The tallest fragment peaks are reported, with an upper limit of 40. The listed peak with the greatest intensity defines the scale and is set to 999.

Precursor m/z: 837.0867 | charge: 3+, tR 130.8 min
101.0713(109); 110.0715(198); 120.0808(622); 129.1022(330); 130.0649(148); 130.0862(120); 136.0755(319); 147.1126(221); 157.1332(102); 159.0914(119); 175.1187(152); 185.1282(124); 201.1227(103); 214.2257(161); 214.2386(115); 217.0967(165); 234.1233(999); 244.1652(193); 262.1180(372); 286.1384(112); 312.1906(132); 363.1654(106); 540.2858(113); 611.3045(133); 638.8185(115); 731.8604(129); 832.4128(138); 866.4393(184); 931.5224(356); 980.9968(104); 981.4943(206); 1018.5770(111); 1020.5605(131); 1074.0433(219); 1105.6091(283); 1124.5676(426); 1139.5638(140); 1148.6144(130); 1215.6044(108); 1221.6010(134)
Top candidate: unidentified

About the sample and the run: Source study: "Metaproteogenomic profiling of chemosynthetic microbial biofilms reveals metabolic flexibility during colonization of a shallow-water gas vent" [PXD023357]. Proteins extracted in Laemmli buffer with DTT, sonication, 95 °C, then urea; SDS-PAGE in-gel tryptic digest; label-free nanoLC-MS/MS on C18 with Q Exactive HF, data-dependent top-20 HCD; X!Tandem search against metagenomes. Sample details: organism: microbial mat metagenome (Epsilon- and Gammaproteobacteria); material: filamentous microbial biofilm; setting: shallow-water marine gas vent, about 3 m depth; extract: total protein, Laemmli buffer and urea, in-gel trypsin digest; method: label-free nanoLC-MS/MS, C18, Q Exactive HF, data-dependent acquisition. Proteins were proteolysed with trypsin.